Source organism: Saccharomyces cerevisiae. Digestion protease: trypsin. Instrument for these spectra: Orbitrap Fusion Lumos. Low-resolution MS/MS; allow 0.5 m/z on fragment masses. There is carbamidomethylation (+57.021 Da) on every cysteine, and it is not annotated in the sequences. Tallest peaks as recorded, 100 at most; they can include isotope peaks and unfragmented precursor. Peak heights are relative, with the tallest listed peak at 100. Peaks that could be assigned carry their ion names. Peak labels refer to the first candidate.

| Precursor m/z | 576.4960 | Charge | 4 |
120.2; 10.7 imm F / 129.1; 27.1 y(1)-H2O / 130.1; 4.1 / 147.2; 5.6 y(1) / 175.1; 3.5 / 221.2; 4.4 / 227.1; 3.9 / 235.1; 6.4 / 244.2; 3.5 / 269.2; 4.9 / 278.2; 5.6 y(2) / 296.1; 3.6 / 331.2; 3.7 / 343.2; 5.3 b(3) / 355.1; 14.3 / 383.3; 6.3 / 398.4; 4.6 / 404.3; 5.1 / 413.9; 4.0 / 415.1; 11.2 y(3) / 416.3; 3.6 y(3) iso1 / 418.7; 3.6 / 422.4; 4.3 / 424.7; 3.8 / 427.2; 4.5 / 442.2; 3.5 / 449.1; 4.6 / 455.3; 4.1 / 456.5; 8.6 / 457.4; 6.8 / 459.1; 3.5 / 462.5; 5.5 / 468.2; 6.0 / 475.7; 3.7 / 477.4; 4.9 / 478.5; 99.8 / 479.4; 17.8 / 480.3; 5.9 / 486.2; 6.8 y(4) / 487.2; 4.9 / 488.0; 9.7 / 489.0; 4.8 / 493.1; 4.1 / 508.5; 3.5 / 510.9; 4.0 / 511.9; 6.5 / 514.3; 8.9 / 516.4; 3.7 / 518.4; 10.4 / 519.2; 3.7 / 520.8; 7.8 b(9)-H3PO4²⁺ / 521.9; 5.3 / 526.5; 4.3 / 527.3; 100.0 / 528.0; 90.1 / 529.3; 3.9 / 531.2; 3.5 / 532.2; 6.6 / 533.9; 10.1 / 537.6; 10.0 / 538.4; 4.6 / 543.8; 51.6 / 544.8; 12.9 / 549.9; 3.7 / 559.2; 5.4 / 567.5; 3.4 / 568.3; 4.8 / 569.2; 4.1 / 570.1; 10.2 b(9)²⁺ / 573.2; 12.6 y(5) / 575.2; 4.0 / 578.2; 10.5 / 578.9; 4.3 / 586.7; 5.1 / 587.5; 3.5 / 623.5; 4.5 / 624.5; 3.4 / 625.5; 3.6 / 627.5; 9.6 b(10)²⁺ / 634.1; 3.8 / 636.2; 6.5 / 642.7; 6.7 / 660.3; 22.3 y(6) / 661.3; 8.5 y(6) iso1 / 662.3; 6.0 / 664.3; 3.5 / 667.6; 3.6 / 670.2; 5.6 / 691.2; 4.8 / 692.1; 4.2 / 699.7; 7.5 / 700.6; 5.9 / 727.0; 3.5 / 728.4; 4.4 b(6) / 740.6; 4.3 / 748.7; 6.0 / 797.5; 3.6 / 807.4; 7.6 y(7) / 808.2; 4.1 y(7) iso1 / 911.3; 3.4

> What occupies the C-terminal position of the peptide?
Lysine, i.e. K.

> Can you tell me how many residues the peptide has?
It contains 19 residues.

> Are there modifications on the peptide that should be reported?
Yes, it has phosphorylation on S7.

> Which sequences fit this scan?
VKDNRDS[Phospho]DQDQDFSSAHMK [almost certain, 99%]

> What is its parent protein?
Putative transcription factor SEF1 (SEF1, P34228), residues 2 to 20.